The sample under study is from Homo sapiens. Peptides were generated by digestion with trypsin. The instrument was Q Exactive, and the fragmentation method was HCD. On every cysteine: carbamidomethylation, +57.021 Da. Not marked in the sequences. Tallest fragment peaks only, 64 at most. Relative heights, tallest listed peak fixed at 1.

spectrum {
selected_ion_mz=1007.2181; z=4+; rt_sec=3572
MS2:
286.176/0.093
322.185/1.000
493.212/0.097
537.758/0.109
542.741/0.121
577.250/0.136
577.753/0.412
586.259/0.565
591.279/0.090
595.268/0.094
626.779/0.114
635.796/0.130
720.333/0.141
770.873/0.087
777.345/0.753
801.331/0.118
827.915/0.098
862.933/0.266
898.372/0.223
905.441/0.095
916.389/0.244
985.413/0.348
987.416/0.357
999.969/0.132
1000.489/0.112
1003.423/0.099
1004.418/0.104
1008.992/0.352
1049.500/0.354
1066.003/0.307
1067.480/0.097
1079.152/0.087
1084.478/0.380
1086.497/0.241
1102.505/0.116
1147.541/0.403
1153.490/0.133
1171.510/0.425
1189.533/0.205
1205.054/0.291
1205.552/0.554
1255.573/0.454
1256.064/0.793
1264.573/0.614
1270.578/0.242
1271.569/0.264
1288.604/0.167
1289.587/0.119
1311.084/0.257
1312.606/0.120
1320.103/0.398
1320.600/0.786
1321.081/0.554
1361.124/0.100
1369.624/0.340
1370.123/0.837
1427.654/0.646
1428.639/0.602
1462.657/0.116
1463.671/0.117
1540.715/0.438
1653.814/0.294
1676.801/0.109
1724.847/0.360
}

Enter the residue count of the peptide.
It contains 36 residues.

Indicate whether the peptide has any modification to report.
No reportable modification.

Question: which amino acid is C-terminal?
R, arginine.

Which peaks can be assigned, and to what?
mz,ion
286.18,int VSV
322.19,y2
493.21,b9-H2O++
542.74,b10-H2O++
586.26,b11-H2O++
595.27,b11++
635.80,b12-H2O++
720.33,y6
770.87,y14++
777.35,y7
862.93,y16++
898.37,b8-H2O
905.44,y8
916.39,b8
985.41,b9-H2O
999.97,y18-NH3++
1003.42,b9
1004.42,b9 iso1
1049.50,y10
1066.00,y19++
1084.48,b10-H2O
1102.51,b10
1147.54,y20++
1171.51,b11-H2O
1189.53,b11
1205.05,y21++
1205.55,y21++ iso1
1255.57,y22++
1264.57,y12
1270.58,b12-H2O
1288.60,b12
1311.08,y23-H2O++
1320.10,y23++
1320.60,y23++ iso1
1361.12,y24-NH3++
1369.62,y24++
1370.12,y24++ iso1
1427.65,y13
1462.66,y26++
1540.72,y14
1653.81,y15
1724.85,y16

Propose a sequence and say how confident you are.
SPHWGSTYSVSVVETDYDQYALLYSQGSKGPGEDFR (99%)

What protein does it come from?
Prostaglandin-H2 D-isomerase (PTGDS, P41222), residues 109 to 144.

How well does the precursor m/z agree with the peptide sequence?
That is an error of +1.0 ppm, since the calculated m/z is 1007.2171.

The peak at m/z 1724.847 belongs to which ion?
m/z 1724.847 is due to y16, that is, the last 16 residues (ALLYSQGSKGPGEDFR), charge 1+.

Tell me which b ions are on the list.
b8, b9, b10, b11 and b12.